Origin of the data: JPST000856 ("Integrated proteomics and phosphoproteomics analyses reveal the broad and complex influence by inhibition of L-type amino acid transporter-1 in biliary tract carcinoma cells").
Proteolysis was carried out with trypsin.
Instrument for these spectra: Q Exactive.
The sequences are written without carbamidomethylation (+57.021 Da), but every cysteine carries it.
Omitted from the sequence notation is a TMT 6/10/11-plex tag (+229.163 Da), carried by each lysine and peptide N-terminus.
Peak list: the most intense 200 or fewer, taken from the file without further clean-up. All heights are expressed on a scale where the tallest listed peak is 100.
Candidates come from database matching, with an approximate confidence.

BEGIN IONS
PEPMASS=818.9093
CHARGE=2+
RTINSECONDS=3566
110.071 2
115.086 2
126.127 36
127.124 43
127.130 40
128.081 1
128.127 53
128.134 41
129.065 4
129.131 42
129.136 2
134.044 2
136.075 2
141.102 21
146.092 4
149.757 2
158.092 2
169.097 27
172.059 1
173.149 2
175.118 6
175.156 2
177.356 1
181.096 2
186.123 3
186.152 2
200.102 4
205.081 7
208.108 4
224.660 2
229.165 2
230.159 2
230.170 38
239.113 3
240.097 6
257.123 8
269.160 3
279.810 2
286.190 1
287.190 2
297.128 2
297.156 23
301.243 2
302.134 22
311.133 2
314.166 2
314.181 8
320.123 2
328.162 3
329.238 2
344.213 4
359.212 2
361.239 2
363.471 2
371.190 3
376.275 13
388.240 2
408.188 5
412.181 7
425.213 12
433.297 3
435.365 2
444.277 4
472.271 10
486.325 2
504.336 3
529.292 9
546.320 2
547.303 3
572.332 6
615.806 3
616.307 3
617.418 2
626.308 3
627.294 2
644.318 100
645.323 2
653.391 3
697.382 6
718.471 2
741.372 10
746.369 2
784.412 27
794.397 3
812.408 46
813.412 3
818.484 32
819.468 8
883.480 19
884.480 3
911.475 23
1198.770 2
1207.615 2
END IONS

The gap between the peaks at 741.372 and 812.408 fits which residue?
The gap is 71.036, which matches alanine (A), residue mass 71.037.

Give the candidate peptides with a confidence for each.
GGQGDPAVPAQQPAD 0.99

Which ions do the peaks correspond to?
m/z 134.04: y1
m/z 205.08: y2
m/z 302.13: y3
m/z 287.19: b1
m/z 344.21: b2
m/z 472.27: b3
m/z 529.29: b4
m/z 644.32: b5
m/z 741.37: b6
m/z 812.41: b7
m/z 911.48: b8
m/z 1207.62: b11
m/z 412.18: y4-H2O
m/z 626.31: b5-H2O
m/z 627.29: b5-NH3
m/z 794.40: b7-H2O
m/z 444.28: a3
m/z 784.41: a7
m/z 883.48: a8
m/z 141.10: internal PA-CO
m/z 169.10: internal PA
m/z 200.10: internal AQ
m/z 257.12: internal QQ
m/z 297.16: internal PAQ
m/z 328.16: internal AQQ
m/z 425.21: internal PAQQ
m/z 230.17: intact tag
m/z 126.13: reporter ion
m/z 127.12: reporter ion
m/z 127.13: reporter ion
m/z 128.13: reporter ion
m/z 128.13: reporter ion
m/z 129.13: reporter ion
m/z 129.14: reporter ion
m/z 645.32: b5+i
m/z 813.41: b7+i
m/z 884.48: a8+i